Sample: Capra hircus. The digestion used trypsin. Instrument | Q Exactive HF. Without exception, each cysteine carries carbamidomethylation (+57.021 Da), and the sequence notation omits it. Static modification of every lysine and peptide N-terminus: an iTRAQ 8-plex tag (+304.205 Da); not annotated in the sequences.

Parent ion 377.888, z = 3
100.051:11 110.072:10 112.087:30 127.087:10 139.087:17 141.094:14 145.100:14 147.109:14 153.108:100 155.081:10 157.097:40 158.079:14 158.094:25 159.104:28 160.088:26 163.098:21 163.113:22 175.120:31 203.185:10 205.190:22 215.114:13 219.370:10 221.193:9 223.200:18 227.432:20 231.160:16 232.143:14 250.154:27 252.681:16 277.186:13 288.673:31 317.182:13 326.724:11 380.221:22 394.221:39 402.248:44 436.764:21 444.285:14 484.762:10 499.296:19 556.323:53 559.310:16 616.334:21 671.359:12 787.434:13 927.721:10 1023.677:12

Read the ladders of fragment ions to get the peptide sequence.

In neutral form, the 3+ precursor at m/z 377.888 has a mass of 1130.642 Da.

y-ion series, C-terminus onward, starting at 19.018 (water plus a proton):
y1 175.120: +156.102 = R
y2 232.143: +57.023 = G
y4 402.248: +170.105 = a gap that fits A + V, or G + L/I (order open)
y5 499.296: +97.048 = P
y6 556.323: +57.027 = G
y7 671.359: +115.036 = D
What is left from the last y ion to MH+: 460.29 = R with the terminal +304.21

Result: RDGP<gap 170.105>GR, incomplete where a mass is shown.

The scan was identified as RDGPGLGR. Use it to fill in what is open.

GL accounts for the 170.105 gap (calc. 170.106).
Peptide mass: 1130.646 Da (calculated).

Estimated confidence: confident, 99%
Fragment ions:
112.087: immonium R-17
158.094: y1-17
175.120: y1
215.114: y2-17
231.160: b1^2
232.143: y2
250.154: y5^2
288.673: b2^2
317.182: b3^2
394.221: b5^2
402.248: y4
499.296: y5
556.323: y6
559.310: b2-17
616.334: b3-17
671.359: y7
787.434: b5